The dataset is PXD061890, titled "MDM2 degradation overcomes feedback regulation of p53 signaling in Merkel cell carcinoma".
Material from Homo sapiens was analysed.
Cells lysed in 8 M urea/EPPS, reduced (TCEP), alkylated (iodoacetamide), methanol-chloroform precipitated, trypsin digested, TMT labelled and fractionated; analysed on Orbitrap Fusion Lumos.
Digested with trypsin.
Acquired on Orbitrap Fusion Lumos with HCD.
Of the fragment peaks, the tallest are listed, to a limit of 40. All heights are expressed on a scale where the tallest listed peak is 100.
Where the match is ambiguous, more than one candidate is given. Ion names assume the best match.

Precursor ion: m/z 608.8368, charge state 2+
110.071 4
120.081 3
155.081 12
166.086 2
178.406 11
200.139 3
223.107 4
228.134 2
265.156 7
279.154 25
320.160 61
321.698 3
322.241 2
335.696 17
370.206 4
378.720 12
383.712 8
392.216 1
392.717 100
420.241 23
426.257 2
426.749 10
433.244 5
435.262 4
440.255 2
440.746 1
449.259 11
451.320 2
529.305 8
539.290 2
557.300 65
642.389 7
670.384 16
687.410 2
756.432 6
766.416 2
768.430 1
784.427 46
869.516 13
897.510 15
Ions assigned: 110.07 -> immonium H, 120.08 -> immonium F, 155.08 -> internal PG, 166.09 -> y1, 200.14 -> internal IN-CO, 223.11 -> y2, 228.13 -> internal IN, 320.16 -> y3, 383.71 -> b4-H2O++, 392.72 -> b4++, 420.24 -> b1, 433.24 -> y4, 440.26 -> b5-H2O++, 440.75 -> b5-NH3++, 449.26 -> b5++, 529.31 -> a2, 539.29 -> b2-H2O, 557.30 -> b2, 642.39 -> a3, 670.38 -> b3, 756.43 -> a4, 766.42 -> b4-H2O, 784.43 -> b4, 869.52 -> a5, 897.51 -> b5
Rank 1: [TMTpro]-DHINLPGF
Match probability: 99%
Not ruled out: none found
PTMs: a TMTpro tag on the N-terminus
Calculated mass: 1215.6573 Da
Matched intensity: 80%
Bonds covered: 7 of 7
Organism: Homo sapiens
Neutral mass: 1215.659 Da